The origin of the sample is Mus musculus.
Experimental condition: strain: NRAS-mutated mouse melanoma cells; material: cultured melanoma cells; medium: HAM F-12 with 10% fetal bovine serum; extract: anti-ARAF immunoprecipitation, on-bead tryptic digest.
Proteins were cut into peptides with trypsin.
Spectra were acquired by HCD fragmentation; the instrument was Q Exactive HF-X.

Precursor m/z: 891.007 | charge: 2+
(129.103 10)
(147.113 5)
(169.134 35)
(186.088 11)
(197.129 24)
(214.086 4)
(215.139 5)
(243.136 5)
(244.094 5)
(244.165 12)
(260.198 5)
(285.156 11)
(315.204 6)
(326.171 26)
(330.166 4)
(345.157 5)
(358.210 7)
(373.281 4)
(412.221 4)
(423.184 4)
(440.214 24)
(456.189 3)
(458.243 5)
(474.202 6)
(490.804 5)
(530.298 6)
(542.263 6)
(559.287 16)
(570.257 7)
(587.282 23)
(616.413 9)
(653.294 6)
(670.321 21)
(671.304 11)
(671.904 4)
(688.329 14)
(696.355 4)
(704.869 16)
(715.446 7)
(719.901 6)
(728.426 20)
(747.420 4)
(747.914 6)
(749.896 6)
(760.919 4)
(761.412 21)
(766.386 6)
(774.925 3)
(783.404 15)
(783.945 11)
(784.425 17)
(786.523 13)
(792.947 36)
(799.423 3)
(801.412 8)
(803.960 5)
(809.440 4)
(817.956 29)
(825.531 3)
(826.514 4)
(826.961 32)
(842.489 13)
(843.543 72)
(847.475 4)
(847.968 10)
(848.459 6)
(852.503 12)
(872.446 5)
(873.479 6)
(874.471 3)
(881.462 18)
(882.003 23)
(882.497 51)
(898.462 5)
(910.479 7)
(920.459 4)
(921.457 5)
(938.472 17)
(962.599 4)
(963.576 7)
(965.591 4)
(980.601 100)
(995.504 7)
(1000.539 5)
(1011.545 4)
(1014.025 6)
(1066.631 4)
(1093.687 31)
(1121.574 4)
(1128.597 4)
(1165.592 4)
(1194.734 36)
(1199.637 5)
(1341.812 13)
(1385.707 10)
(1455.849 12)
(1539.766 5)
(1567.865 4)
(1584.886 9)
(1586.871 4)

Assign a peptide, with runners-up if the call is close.
  PVENFTIHGGLSRILK, near certain

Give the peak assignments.
129.103 -> y1-H2O+, 147.113 -> y1+, 169.134 -> a2+, 197.129 -> b2+, 215.139 -> int. TI, 244.094 -> int. EN, 260.198 -> y2+, 326.171 -> b3+, 373.281 -> y3+, 412.221 -> a4+, 423.184 -> b4-NH3+, 440.214 -> b4+, 490.804 -> y9++, 559.287 -> a5+, 570.257 -> b5-NH3+, 587.282 -> b5+, 616.413 -> y5+, 670.321 -> b6-H2O+, 671.304 -> b6-NH3+, 688.329 -> b6+, 696.355 -> b13-NH3++, 704.869 -> b13++, 728.426 -> y13++, 761.412 -> b14++, 783.404 -> b7-H2O+, 783.945 -> y14-H2O++, 784.425 -> y14-NH3++, 786.523 -> y7+, 792.947 -> y14++, 801.412 -> b7+, 809.440 -> b15-NH3++, 817.956 -> b15++, 825.531 -> y8-H2O+, 826.514 -> y8-NH3+, 842.489 -> y15++, 843.543 -> y8+, 882.003 -> parent-H2O++, 882.497 -> parent-NH3++, 910.479 -> a8+, 920.459 -> b8-H2O+, 921.457 -> b8-NH3+, 938.472 -> b8+, 962.599 -> y9-H2O+, 963.576 -> y9-NH3+, 980.601 -> y9+, 995.504 -> b9+, 1093.687 -> y10+, 1165.592 -> b11+, 1194.734 -> y11+, 1341.812 -> y12+, 1455.849 -> y13+, 1567.865 -> y14-NH3+, 1584.886 -> y14+